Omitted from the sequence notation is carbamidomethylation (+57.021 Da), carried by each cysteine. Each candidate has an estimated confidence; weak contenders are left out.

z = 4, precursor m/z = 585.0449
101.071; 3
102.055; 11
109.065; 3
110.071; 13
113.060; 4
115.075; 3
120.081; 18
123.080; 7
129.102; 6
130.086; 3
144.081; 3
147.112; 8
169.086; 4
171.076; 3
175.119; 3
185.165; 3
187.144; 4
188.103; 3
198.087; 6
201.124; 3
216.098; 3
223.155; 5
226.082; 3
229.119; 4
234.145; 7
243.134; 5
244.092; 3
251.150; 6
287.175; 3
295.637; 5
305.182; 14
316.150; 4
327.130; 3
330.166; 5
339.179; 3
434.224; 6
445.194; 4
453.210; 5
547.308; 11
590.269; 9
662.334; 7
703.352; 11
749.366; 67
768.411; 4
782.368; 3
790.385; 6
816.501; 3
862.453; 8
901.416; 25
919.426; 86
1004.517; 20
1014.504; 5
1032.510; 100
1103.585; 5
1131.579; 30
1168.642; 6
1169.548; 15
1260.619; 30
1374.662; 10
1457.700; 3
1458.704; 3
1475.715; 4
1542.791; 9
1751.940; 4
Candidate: HLSDHLSELVENTISDLEASK (secure)
Modifications: none
Elemental formula: C99H161N27O38
Monoisotopic mass: 2336.1496 Da
Intensity explained: 85%
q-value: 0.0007
Annotated peaks: 147.112 = y1, 234.145 = y2, 305.182 = y3, 434.224 = y4, 547.308 = y5, 662.334 = y6, 749.366 = y7, 862.453 = y8, 251.150 = b2, 453.210 = b4, 590.269 = b5, 295.637 = b5++, 703.352 = b6, 790.385 = b7, 919.426 = b8, 1032.510 = b9, 1131.579 = b10, 1260.619 = b11, 1374.662 = b12, 1475.715 = b13, 129.102 = y1-H2O, 130.086 = y1-NH3, 109.065 = y2-NH3++, 287.175 = y3-H2O, 901.416 = b8-H2O, 1014.504 = b9-H2O, 1457.700 = b13-H2O, 223.155 = a2, 1004.517 = a9, 1103.585 = a10, 188.103 = int(NT-CO), 198.087 = int(NT-H2O), 201.124 = int(LS), 216.098 = int(NT), 226.082 = int(EN-H2O), 229.119 = int(VE), 243.134 = int(EL), 244.092 = int(EN), 316.150 = int(LSD), 330.166 = int(LSE), 445.194 = int(SDLE), 102.055 = imm(E), 110.071 = imm(H), 1458.704 = b13-H2O isotope

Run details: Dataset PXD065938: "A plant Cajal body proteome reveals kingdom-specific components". This one is from Nicotiana benthamiana. The proteins had been digested by trypsin. Where isotope peaks gave a fragment's charge, it was converted to its singly charged m/z.